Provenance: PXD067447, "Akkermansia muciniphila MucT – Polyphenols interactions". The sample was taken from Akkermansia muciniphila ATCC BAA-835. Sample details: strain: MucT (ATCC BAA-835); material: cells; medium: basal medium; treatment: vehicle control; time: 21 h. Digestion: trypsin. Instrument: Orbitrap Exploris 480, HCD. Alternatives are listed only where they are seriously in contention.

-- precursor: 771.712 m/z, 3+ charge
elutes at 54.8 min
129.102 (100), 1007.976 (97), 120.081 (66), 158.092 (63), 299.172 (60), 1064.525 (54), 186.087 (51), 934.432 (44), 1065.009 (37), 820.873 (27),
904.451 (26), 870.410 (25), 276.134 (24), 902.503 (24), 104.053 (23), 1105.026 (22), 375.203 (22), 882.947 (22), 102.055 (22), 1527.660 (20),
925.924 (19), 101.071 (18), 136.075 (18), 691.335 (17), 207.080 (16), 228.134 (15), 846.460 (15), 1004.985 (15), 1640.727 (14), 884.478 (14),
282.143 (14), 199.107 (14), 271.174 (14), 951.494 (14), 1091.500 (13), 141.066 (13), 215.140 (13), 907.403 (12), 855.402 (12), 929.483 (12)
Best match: NALFQVITEMMKRESGGDVGM
Conf.: 90%
Chemical formula: C97H161N27O32S3
Share of listed intensity explained: 66%
Cleavages seen: 8 of 20
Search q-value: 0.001
Protein match: Chloride channel core (Amuc_0367, B2UN00)
Protein's organism: Akkermansia muciniphila
Residues the ladder does not order: N1-A2, T8-K12, R13-V19, G20-M21
Peak assignments: 207.08 y2, 907.40 y9, 1527.66 y14, 1640.73 y15, 820.87 y15++, 870.41 y16++, 934.43 y17++, 1007.98 y18++, 1064.53 y19++, 186.09 b2, 299.17 b3, 925.92 y17-NH3++, 1091.50 y20-NH3++, 282.14 b3-NH3, 158.09 a2, 271.17 a3, 215.14 internal-IT, 228.13 internal-QV, 276.13 internal-FQ, 375.20 internal-FQV, 101.07 immonium Q, 102.06 immonium E, 104.05 immonium M, 120.08 immonium F